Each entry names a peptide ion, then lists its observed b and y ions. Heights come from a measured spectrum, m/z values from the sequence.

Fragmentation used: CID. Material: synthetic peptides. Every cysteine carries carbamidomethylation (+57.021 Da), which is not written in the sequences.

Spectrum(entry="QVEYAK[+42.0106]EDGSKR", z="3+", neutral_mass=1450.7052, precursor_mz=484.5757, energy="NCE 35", mass=np.array([175.119, 224.137, 228.134, 281.651, 346.172, 390.246, 431.225, 445.716, 447.267, 466.743, 503.230, 548.275, 562.294, 575.257, 591.277, 612.796, 662.331, 691.337]), height=np.array([10, 80, 30, 80, 150, 10, 420, 10, 20, 999, 110, 769, 20, 20, 20, 649, 30, 20]), label=["y1", "y4²⁺", "b2", "y5²⁺", "y6²⁺", "y3", "y7²⁺", "b7²⁺", "y4", "y8²⁺", "b8²⁺", "y9²⁺", "y5", "b10²⁺", "b5", "y10²⁺", "y11²⁺", "y6"])

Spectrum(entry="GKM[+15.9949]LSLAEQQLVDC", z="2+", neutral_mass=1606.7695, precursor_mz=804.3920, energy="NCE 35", mass=np.array([294.075, 333.159, 359.202, 393.144, 446.243, 506.228, 533.275, 551.782, 608.324, 634.286, 646.359, 657.858, 715.371, 717.396, 762.345, 775.881, 846.439, 891.388, 962.425, 974.498, 1075.509, 1102.556, 1162.541, 1215.640, 1275.625, 1314.709, 1422.660, 1429.736]), height=np.array([350, 10, 20, 140, 120, 130, 100, 20, 60, 160, 340, 130, 769, 350, 270, 50, 270, 260, 390, 310, 170, 290, 170, 380, 20, 999, 40, 170]), label=["y2", "b3", "b7²⁺", "y3", "b4", "y4", "b5", "b10²⁺", "b11²⁺", "y5", "b6", "b12²⁺", "b13²⁺", "b7", "y6", "y13²⁺", "b8", "y7", "y8", "b9", "y9", "b10", "y10", "b11", "y11", "b12", "y12", "b13"])

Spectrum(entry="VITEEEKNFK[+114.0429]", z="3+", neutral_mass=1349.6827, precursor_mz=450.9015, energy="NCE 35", mass=np.array([213.160, 261.156, 314.207, 390.206, 408.224, 519.249, 522.267, 569.772, 626.314, 779.405, 908.447]), height=np.array([140, 50, 10, 20, 30, 20, 10, 999, 80, 10, 30]), label=["b2", "y1", "b3", "y5²⁺", "y2", "y7²⁺", "y3", "y8²⁺", "y9²⁺", "y5", "y6"])

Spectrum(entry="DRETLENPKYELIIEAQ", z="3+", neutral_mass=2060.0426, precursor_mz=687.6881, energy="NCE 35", mass=np.array([201.093, 218.114, 347.156, 429.701, 460.240, 478.228, 502.226, 542.275, 573.324, 602.335, 615.310, 623.807, 659.356, 723.877, 744.352, 780.419, 801.412, 815.451, 830.943, 858.395, 895.465, 922.475, 957.994, 978.514]), height=np.array([20, 20, 40, 30, 80, 10, 20, 40, 50, 50, 350, 60, 120, 20, 90, 90, 509, 40, 40, 589, 40, 519, 999, 10]), label=["b3²⁺", "y2", "y3", "b7²⁺", "y4", "b8²⁺", "b4", "b9²⁺", "y5", "y10²⁺", "b5", "b10²⁺", "y11²⁺", "y12²⁺", "b6", "y13²⁺", "b13²⁺", "y7", "y14²⁺", "b7", "y15²⁺", "b15²⁺", "b16²⁺", "y8"])

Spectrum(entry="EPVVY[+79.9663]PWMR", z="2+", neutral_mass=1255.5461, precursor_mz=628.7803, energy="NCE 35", mass=np.array([306.159, 466.198, 515.733, 564.259, 589.292, 668.269, 832.321, 931.390, 1030.458, 1127.511]), height=np.array([20, 350, 350, 20, 999, 10, 529, 120, 40, 20]), label=["y2", "y6²⁺", "y7²⁺", "y8²⁺", "y4", "b5", "y5", "y6", "y7", "y8"])

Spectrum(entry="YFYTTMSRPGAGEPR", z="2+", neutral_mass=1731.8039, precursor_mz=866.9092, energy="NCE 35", mass=np.array([272.172, 311.139, 401.214, 420.228, 458.236, 463.744, 474.202, 529.273, 574.266, 575.250, 579.788, 586.294, 602.776, 630.312, 638.295, 666.806, 676.298, 683.347, 711.843, 779.853, 785.378, 807.338, 839.448, 926.480, 1050.471, 1057.521, 1204.546, 1259.616, 1275.583, 1332.604, 1461.647, 1558.699]), height=np.array([450, 50, 10, 10, 20, 20, 20, 30, 20, 20, 20, 10, 10, 30, 20, 40, 20, 410, 50, 20, 20, 30, 60, 10, 230, 20, 40, 10, 20, 30, 999, 20]), label=["y2", "b2", "y3", "y8²⁺", "y4", "y9²⁺", "b3", "y5", "b9²⁺", "b4", "y11²⁺", "y6", "b10²⁺", "y12²⁺", "b11²⁺", "b12²⁺", "b5", "y7", "y13²⁺", "b14²⁺", "y14²⁺", "b6", "y8", "y9", "b8", "y10", "b10", "y12", "b11", "b12", "b13", "b14"])

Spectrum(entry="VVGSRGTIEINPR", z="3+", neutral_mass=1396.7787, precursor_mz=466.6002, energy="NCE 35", mass=np.array([199.144, 371.216, 386.215, 450.251, 499.299, 600.328, 628.341, 649.862]), height=np.array([60, 10, 20, 20, 20, 999, 20, 70]), label=["b2", "y6²⁺", "y3", "y8²⁺", "y4", "y11²⁺", "y5", "y12²⁺"])

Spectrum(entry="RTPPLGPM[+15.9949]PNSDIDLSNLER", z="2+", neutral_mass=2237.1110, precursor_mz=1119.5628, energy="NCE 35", mass=np.array([731.405, 959.516, 1279.610, 1507.721]), height=np.array([999, 624, 250, 375]), label=["y6", "y8", "b12", "b14"])